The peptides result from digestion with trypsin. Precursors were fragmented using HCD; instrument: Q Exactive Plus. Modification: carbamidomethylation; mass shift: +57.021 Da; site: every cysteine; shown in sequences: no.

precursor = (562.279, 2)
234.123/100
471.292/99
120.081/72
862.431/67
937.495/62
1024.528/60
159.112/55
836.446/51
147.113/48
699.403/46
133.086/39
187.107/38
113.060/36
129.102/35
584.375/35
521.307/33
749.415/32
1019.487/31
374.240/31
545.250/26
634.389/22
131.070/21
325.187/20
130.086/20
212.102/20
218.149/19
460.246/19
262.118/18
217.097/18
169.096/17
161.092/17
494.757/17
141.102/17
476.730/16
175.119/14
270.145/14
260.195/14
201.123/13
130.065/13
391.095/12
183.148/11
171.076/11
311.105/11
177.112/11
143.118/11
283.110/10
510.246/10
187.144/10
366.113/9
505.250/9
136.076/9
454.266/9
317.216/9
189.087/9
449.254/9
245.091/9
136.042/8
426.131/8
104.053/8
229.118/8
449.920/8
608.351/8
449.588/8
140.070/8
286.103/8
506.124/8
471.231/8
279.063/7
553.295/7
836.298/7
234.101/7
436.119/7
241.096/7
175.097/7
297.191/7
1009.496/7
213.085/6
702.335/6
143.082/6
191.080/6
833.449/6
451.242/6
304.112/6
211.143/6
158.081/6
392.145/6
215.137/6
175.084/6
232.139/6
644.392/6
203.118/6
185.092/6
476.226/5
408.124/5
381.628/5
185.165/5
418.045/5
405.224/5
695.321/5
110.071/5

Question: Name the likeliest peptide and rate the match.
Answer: NFM[+31.9898]DLPNIK
Confidence in the match: fairly confident, 90%
Runners-up: none close

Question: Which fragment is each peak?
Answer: 234.123 is a2, 471.292 is y4, 120.081 is imm(F), 862.431 is y7, 147.113 is y1, 699.403 is y6, 129.102 is y1-H2O, 584.375 is y5, 374.240 is y3, 325.187 is LPN internal, 130.086 is y1-NH3, 262.118 is b2, 260.195 is y2, 505.250 is y8²⁺, 454.266 is y4-NH3, 245.091 is b2-NH3, 426.131 is FM[+31.9898]D internal, 104.053 is imm(M), 1009.496 is y8, 392.145 is M[+31.9898]DL internal, 408.124 is b3-NH3

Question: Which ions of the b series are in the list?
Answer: b2.